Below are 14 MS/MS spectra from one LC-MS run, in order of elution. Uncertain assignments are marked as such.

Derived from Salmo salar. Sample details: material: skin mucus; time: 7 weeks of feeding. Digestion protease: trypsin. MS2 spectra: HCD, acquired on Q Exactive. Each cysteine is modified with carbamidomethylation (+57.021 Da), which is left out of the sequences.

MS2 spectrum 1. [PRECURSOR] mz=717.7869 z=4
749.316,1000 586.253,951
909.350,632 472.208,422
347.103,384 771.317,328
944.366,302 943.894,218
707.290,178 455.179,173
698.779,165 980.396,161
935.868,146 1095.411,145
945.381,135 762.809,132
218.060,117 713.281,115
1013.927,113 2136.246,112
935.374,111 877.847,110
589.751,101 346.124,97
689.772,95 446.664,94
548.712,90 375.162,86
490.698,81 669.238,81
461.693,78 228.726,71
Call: CGEQGHIARDCEQTEDACYNCHR selected as M+2
Confidence: confident, 99%
Modified residues: only the fixed ones | Molecular formula: C110H168N40O43S4 | Explained intensity: 80% | Bonds covered: 11 of 22
Annotation:
218.060  b2
346.124  int. TED
347.103  b3
375.162  y5²⁺
446.664  y6-NH3²⁺
455.179  y6²⁺
472.208  y3
490.698  y7²⁺
586.253  y4
669.238  b6
698.779  b12-NH3²⁺
707.290  b12²⁺
749.316  y5
762.809  b13-NH3²⁺
771.317  b13²⁺
877.847  b15-NH3²⁺
909.350  y6
935.374  b16-NH3²⁺
935.868  b16-NH3²⁺ M+1
980.396  y7
1095.411  y8

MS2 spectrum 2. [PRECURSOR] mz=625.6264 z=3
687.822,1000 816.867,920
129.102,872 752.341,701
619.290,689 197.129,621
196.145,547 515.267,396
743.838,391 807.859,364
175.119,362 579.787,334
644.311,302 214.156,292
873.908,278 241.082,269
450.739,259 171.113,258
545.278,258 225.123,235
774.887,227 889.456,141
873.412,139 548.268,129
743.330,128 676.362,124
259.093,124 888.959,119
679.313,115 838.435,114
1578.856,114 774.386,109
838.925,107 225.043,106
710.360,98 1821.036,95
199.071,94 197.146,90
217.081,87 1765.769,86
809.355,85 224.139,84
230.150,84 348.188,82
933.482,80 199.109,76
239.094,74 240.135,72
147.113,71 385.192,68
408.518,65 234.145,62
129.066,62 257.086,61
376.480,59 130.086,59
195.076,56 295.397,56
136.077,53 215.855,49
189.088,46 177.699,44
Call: QLEESEEEAQRANANR selected as M+1
Confidence: confident, 99%
Modified residues: none | Molecular formula: C73H120N26O32 | Explained intensity: 60% | Bonds covered: 10 of 15
Annotation:
175.119  y1
189.088  int. ES-CO
199.071  int. ES-H2O
214.156  a2
217.081  int. ES
224.139  b2-H2O
225.123  b2-NH3
241.082  int. EE-H2O
259.093  int. EE
450.739  y8²⁺
515.267  y9²⁺
545.278  y5
579.787  y10²⁺
619.290  p-H2O³⁺
644.311  y11²⁺
679.313  y12-NH3²⁺
687.822  y12²⁺
743.330  y13-H2O²⁺
743.838  y13-NH3²⁺
752.341  y13²⁺
807.859  y14-H2O²⁺
816.867  y14²⁺
873.412  y15²⁺
873.908  y15²⁺ M+1

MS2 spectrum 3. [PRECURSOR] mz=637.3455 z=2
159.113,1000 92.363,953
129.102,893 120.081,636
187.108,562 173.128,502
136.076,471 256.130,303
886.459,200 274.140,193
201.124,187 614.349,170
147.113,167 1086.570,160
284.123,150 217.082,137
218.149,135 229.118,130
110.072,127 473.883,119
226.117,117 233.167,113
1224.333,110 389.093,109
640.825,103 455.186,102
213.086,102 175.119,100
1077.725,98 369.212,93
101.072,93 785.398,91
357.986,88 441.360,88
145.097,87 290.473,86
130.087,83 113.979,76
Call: SVSLTGNPDAIAK selected as M+1
Confidence: confident, 99%
Modified residues: none | Molecular formula: C54H93N15O20 | Explained intensity: 48% | Bonds covered: 6 of 12
Annotation:
129.102  y1-H2O
130.087  y1-NH3
147.113  y1
159.113  a2
187.108  b2
201.124  y2-NH3
218.149  y2
256.130  b3-H2O
274.140  b3
284.123  int. PDA
369.212  b4-H2O
614.349  y6
886.459  y9
1086.570  y11

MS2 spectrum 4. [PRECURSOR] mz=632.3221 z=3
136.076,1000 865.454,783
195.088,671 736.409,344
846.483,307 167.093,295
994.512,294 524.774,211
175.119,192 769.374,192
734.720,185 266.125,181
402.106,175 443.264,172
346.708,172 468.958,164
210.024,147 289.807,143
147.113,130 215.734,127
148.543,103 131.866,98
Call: GHAYSITGLEEVNYRGK selected as M+1
Confidence: probable, 90%
Modified residues: none | Molecular formula: C83H128N24O27 | Explained intensity: 56% | Bonds covered: 5 of 16
Annotation:
136.076  imm. Y
147.113  y1
167.093  a2
195.088  b2
266.125  b3
736.409  y6
865.454  y7

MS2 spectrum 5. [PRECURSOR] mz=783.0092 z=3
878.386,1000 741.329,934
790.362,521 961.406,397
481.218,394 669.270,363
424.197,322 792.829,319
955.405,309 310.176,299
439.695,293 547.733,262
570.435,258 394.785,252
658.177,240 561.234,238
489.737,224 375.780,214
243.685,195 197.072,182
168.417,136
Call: RFHSFDGNCFSLHGDCVYK selected as M+1
Confidence: probable, 90%
Modified residues: only the fixed ones | Molecular formula: C103H144N30O30S2 | Explained intensity: 59% | Bonds covered: 7 of 18
Annotation:
310.176  y2
424.197  b7²⁺
439.695  y7²⁺
481.218  b8²⁺
561.234  b9²⁺
669.270  b11-H2O²⁺
741.329  y6
790.362  b6
878.386  y7

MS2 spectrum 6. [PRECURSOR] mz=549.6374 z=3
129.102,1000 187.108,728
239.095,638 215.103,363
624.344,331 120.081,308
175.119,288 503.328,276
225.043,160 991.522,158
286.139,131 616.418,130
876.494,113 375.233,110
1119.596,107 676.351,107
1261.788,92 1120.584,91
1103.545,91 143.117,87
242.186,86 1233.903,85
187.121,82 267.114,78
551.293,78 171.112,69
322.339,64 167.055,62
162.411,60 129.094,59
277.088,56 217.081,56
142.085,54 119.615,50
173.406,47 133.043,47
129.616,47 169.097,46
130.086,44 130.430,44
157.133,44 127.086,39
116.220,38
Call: DVALKQDEMLKLSR selected as M+1
Confidence: confident, 99%
Modified residues: none | Molecular formula: C70H124N20O23S | Explained intensity: 46% | Bonds covered: 10 of 13 | Protein: Envoplakin (LOC106607014, A0A1S3S3S7)
Annotation:
143.117  int. VA-CO
171.112  int. VA
175.119  y1
187.108  a2
215.103  b2
242.186  int. LK
286.139  b3
375.233  y3
503.328  y4
551.293  y9-H2O²⁺
616.418  y5
624.344  y10²⁺
876.494  y7
991.522  y8
1119.596  y9

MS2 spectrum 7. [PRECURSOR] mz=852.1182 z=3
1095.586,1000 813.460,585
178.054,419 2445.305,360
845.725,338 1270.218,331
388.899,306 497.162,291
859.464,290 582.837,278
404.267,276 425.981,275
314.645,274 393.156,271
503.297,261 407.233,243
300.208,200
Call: YKEALLGNAAAAAVDPNAPNVQVTR selected as M+1
Confidence: possible, 60%
Other contenders: none of these - possible, 40%
Annotation:
407.233  y7²⁺
503.297  y4
813.460  y7
1095.586  y10

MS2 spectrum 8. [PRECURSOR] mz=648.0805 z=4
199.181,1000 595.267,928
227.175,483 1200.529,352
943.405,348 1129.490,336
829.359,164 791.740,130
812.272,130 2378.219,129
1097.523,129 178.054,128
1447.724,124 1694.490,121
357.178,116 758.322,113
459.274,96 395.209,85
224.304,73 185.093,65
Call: ILAPSTALNIHEKAWNAYPYCR selected as M+1
Confidence: probable, 85%
Other contenders: none of these - unlikely, 15%
Modified residues: only the fixed ones | Molecular formula: C118H178N32O32S | Explained intensity: 80% | Bonds covered: 8 of 21
Annotation:
185.093  int. PS
199.181  a2
227.175  b2
357.178  int. APST
595.267  y4
758.322  y5
829.359  y6
943.405  y7
1097.523  y18²⁺
1129.490  y8
1200.529  y9

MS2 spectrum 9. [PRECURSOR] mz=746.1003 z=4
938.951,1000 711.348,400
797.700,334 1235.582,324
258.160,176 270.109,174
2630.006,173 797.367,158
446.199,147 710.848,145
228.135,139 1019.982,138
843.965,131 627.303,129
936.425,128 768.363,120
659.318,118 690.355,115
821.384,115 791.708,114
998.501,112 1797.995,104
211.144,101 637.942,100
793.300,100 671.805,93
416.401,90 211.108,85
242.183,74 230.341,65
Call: ASEWVQELCPLMDGKGGGKDMSAQATGR selected as M+2
Confidence: probable, 90%
Modified residues: only the fixed ones | Molecular formula: C123H199N37O43S3 | Explained intensity: 53% | Bonds covered: 7 of 27 | Protein: Alanine--tRNA ligase (SYAC, B5X2C6)
Annotation:
211.144  int. PL
228.135  int. VQ
270.109  b3-H2O
690.355  y7
710.848  y15²⁺
711.348  y15²⁺ M+1
768.363  y16²⁺
821.384  y8
936.425  y9
938.951  y19²⁺
1235.582  y13

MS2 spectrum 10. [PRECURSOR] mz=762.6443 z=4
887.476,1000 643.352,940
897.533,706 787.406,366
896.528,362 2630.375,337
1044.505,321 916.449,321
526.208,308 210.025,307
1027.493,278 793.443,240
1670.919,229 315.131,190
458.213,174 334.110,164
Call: KIGDKPISFELSVGNFGNVQEGSPQVSGR selected as M+1
Confidence: possible, 55%
Other contenders: none of these - possible, 45%
Annotation:
315.131  int. QEG
643.352  y6
787.406  y8
916.449  y9
1044.505  y10

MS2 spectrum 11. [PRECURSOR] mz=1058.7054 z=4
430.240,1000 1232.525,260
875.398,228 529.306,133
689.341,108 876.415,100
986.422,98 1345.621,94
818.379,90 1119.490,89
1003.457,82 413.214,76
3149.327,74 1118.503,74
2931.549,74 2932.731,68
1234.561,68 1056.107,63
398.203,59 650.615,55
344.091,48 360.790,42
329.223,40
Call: SLSQPDFTCQLDHVSVDGCGCAEGTYLNDQGECVPASR selected as M+2
Confidence: probable, 90%
Modified residues: only the fixed ones | Molecular formula: C172H265N51O66S4 | Explained intensity: 79% | Bonds covered: 10 of 37
Annotation:
398.203  b4-H2O
413.214  y4-NH3
430.240  y4
529.306  y5
689.341  y6
818.379  y7
875.398  y8
876.415  b8
986.422  y9-NH3
1003.457  y9
1118.503  y10
1232.525  y11
1345.621  y12

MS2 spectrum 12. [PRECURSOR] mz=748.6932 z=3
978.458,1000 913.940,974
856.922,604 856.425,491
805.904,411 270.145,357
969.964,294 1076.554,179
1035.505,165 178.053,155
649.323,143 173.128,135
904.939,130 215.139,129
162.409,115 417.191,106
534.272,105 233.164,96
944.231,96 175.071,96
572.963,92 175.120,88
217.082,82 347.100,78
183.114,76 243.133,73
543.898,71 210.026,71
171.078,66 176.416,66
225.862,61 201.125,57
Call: SSLEDTLAETEGRYSMQLGR selected as M+1
Confidence: probable, 90%
Modified residues: none | Molecular formula: C92H151N27O36S | Explained intensity: 80% | Bonds covered: 8 of 19 | Protein: Keratin, type I cytoskeletal 13 isoform X2 (LOC106587764, A0A1S3PW20)
Annotation:
173.128  int. SL-CO
175.071  b2
175.120  y1
183.114  int. SL-H2O
201.125  int. SL
215.139  int. TL
217.082  int. DT
243.133  int. LE
270.145  b3-H2O
417.191  b4
534.272  y9²⁺
649.323  y11²⁺
805.904  y14²⁺
856.425  y15²⁺
856.922  y15²⁺ M+1
904.939  y16-H2O²⁺
913.940  y16²⁺
969.964  y17-NH3²⁺
978.458  y17²⁺

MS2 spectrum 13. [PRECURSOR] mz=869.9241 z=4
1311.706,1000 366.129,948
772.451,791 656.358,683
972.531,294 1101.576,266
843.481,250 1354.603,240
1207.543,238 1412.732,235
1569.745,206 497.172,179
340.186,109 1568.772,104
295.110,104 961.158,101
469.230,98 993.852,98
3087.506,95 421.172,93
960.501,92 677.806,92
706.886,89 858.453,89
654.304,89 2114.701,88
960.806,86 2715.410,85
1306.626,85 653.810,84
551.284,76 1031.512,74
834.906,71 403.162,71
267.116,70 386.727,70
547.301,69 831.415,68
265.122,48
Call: SDYMVGSYGPRPAEYEFLTPLEEAPKGMLAR selected as M+2
Confidence: probable, 90%
Modified residues: none | Molecular formula: C156H236N38O48S2 | Explained intensity: 71% | Bonds covered: 10 of 30
Annotation:
267.116  int. YM-CO
295.110  int. YM
340.186  int. PLE
366.129  b3
386.727  y7²⁺
469.230  int. PLEE
497.172  b4
547.301  y5
551.284  y10²⁺
656.358  y12²⁺
706.886  y13²⁺
772.451  y7
843.481  y8
960.501  y26³⁺
972.531  y9
1101.576  y10
1311.706  y12
1412.732  y13

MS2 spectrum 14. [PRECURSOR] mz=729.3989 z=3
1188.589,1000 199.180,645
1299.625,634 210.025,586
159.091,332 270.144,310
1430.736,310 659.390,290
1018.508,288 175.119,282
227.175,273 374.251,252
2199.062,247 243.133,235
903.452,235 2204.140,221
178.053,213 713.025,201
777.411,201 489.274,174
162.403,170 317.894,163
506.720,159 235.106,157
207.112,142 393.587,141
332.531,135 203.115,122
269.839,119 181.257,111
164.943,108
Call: ILSSLELLQGLDEDAVDAKR selected as M+1
Confidence: probable, 90%
Modified residues: none | Molecular formula: C94H161N25O34 | Explained intensity: 48% | Bonds covered: 7 of 19
Annotation:
175.119  y1
199.180  a2
227.175  b2
243.133  int. LE
374.251  y3
489.274  y4
659.390  y6
903.452  y8
1188.589  y11
1299.625  y12-NH3